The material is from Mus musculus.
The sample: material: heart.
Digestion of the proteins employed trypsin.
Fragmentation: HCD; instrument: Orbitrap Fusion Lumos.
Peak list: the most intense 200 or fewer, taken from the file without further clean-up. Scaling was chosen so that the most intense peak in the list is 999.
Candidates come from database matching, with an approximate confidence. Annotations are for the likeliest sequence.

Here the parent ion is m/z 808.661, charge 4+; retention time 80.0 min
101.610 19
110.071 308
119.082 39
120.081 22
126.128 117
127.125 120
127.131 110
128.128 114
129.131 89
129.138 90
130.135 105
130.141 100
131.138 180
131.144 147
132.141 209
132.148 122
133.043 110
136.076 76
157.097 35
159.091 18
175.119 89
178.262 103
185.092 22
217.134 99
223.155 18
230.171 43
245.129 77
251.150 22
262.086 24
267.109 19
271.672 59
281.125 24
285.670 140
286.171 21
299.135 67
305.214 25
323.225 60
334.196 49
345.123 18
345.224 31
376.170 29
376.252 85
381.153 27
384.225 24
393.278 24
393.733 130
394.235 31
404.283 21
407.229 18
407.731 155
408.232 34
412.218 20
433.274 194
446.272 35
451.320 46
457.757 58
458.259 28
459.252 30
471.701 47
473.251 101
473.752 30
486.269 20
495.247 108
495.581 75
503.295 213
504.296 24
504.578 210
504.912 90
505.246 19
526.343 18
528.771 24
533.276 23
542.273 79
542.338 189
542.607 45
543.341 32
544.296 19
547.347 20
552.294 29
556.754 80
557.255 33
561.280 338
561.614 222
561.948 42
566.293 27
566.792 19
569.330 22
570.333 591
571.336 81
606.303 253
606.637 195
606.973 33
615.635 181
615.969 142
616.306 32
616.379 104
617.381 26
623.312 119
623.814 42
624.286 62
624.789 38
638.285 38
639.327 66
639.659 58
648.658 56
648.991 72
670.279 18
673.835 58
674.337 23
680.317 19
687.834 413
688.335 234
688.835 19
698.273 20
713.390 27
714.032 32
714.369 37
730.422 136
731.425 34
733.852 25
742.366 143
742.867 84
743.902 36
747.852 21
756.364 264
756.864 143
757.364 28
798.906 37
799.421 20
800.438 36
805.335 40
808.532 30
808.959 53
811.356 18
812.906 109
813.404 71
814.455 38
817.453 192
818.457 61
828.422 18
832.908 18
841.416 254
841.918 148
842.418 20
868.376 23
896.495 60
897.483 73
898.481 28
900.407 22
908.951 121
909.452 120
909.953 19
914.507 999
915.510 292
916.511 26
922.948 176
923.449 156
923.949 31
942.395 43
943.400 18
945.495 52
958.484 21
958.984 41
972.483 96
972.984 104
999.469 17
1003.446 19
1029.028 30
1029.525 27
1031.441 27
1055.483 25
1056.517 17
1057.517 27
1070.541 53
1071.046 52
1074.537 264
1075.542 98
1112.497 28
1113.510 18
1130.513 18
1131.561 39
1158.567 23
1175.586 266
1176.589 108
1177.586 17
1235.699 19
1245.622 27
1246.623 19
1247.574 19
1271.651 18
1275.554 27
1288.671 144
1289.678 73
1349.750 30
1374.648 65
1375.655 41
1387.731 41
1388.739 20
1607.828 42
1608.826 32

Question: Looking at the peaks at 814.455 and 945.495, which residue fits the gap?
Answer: Measured gap 131.040 versus residue mass 131.040: a match to methionine (M).

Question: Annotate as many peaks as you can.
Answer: 175.12 -> y1 +R, 345.22 -> y3 +GL, 446.27 -> y4 +T, 503.30 -> y5 +G, 616.38 -> y6 +L, 730.42 -> y7 +N, 817.45 -> y8 +S, 914.51 -> y9 +P, 457.76 -> y9++, 1074.54 -> y10 +C(+57.02), 1175.59 -> y11 +T, 1288.67 -> y12 +L, 1387.73 -> y13 +V, 1607.83 -> y15 +GY, 376.25 -> b1 +(+304.21)-A, 433.27 -> b2 +G, 570.33 -> b3 +H, 285.67 -> b3++, 334.20 -> b4++ +P, 814.46 -> b5 +F, 407.73 -> b5++, 945.50 -> b6 +M, 473.25 -> b6++, 566.29 -> b7++ +W, 1245.62 -> b8 +N, 623.31 -> b8++, 687.83 -> b9++ +E, 756.36 -> b10++ +H, 504.58 -> b10+++, 812.91 -> b11++ +L, 542.27 -> b11+++, 841.42 -> b12++ +G, 561.28 -> b12+++, 922.95 -> b13++ +Y, 615.64 -> b13+++, 972.48 -> b14++ +V, 648.66 -> b14+++, 1029.03 -> b15++ +L, 486.27 -> y5-NH3, 713.39 -> y7-NH3, 896.50 -> y9-H2O, 897.48 -> y9-NH3, 1057.52 -> y10-NH3, 528.77 -> y10-H2O++, 1158.57 -> y11-NH3, 1271.65 -> y12-NH3, 747.85 -> b10-NH3++, 832.91 -> b12-NH3++, 1070.54 -> b16-H2O++, 542.34 -> a3, 157.10 -> internal-PS-CO, 185.09 -> internal-PS, 217.13 -> internal-PF-CO, 223.16 -> internal-HL-CO, 245.13 -> internal-PF, 251.15 -> internal-HL, 262.09 -> internal-TC(+57.02), 267.11 -> internal-EH, 281.13 -> internal-PSN-H2O, 299.14 -> internal-PSN, 345.12 -> internal-C(+57.02)PS, 376.17 -> internal-PFM, 381.15 -> internal-NEH, 412.22 -> internal-PSNL, 805.34 -> internal-PFMWNE, 110.07 -> imm(H), 120.08 -> imm(F), 133.04 -> imm(C(cam)), 136.08 -> imm(Y), 159.09 -> imm(W), 305.21 -> tag ion, 126.13 -> tag reporter, 127.13 -> tag reporter, 127.13 -> tag reporter, 128.13 -> tag reporter, 129.13 -> tag reporter, 129.14 -> tag reporter, 130.14 -> tag reporter, 130.14 -> tag reporter, 131.14 -> tag reporter, 131.14 -> tag reporter, 132.14 -> tag reporter, 132.15 -> tag reporter, 286.17 -> b3++ iso1, 408.23 -> b5++ iso1, 458.26 -> y9++ iso1, 473.75 -> b6++ iso1, 504.30 -> y5 iso1, 504.91 -> b10+++ iso1, 505.25 -> b10+++ iso2, 542.61 -> b11+++ iso1, 543.34 -> a3 iso1, 561.61 -> b12+++ iso1, 561.95 -> b12+++ iso2, 566.79 -> b7++ iso1, 571.34 -> b3 iso1, 615.97 -> b13+++ iso1, 616.31 -> b13+++ iso2, 617.38 -> y6 iso1, 623.81 -> b8++ iso1, 648.99 -> b14+++ iso1, 688.34 -> b9++ iso1, 688.84 -> b9++ iso2, 731.43 -> y7 iso1, 756.86 -> b10++ iso1, 757.36 -> b10++ iso2, 813.40 -> b11++ iso1, 818.46 -> y8 iso1, 841.92 -> b12++ iso1, 842.42 -> b12++ iso2, 898.48 -> y9-NH3 iso1, 915.51 -> y9 iso1, 916.51 -> y9 iso2, 923.45 -> b13++ iso1, 923.95 -> b13++ iso2, 972.98 -> b14++ iso1, 1029.53 -> b15++ iso1, 1071.05 -> b16-H2O++ iso1, 1075.54 -> y10 iso1, 1176.59 -> y11 iso1, 1177.59 -> y11 iso2, 1246.62 -> b8 iso1, 1289.68 -> y12 iso1, 1388.74 -> y13 iso1, 1608.83 -> y15 iso1

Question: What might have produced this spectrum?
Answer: (+304.21)-AGHPFMWNEHLGYVLTC(+57.02)PSNLGTGLR (prob. 99%)